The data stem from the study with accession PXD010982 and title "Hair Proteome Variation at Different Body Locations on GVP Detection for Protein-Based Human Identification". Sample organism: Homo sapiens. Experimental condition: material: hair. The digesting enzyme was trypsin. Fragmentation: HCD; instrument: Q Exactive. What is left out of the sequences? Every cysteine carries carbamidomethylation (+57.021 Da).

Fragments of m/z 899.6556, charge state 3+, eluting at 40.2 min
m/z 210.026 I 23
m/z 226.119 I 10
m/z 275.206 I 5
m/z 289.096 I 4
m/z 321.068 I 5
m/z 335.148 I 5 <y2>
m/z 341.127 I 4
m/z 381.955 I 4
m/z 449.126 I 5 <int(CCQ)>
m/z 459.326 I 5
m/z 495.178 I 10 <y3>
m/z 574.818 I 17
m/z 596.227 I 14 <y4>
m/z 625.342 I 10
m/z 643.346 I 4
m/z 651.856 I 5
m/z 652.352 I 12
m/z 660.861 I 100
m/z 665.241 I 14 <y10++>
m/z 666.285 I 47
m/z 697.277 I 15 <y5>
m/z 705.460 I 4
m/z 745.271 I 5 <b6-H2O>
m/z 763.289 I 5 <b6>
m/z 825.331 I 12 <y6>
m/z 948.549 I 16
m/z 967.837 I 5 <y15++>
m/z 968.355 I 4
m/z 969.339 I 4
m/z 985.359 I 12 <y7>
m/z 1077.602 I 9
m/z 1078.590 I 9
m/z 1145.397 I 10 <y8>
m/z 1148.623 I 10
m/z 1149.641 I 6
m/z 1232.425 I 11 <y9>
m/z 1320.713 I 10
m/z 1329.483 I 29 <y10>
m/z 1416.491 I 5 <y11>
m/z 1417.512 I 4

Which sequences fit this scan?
{"QSVCCQPTCCSPSCCQTTCCR": "99%"}

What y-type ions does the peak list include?
y2, y3, y4, y5, y6, y7, y8, y9, y10, y11 and y15.

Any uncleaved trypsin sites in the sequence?
None present.